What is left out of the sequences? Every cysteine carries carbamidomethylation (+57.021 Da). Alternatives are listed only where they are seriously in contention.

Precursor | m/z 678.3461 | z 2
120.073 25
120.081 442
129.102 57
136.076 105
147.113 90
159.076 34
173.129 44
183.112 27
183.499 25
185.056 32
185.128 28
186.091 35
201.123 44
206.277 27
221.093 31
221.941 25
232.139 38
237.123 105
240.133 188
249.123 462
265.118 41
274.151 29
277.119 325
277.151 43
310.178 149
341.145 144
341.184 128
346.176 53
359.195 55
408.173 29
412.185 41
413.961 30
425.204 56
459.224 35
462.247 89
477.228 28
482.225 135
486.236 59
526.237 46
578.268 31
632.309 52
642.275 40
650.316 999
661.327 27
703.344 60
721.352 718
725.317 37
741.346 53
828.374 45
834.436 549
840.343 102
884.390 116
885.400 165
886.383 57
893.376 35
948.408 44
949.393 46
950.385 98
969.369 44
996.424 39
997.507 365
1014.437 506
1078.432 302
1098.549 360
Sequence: GTVTYIAPAGN[+0.9840]YK, probability 99%
Calculated monoisotopic mass: 1354.6769 Da; Precursor mass error: +0.6 ppm; Intensity explained: 54%; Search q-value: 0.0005; Taxon: Trichoplusia ni; Neutral mass: 1354.678 Da
Labelled peaks: y1 (147.113); y2 (310.178); y3 (425.204); y4 (482.225); y6 (650.316); y7 (721.352); y8 (834.436); y9 (997.507); y10 (1098.549); b2 (159.076); b4 (359.195); y1-H2O (129.102); y3-NH3 (408.173); b3-H2O (240.133); b4-H2O (341.184); int TV-CO (173.129); int TV-H2O (183.112); int IA (185.128); int TV (201.123); int TY-CO (237.123); int TY (265.118); int PAGN[+0.9840] (341.145); immonium Y (136.076)

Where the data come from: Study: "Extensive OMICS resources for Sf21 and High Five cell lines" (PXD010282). Species in the dataset: Spodoptera frugiperda and Trichoplusia ni. The protease here was trypsin. The software merged each recognised isotope cluster into one peak at charge 1.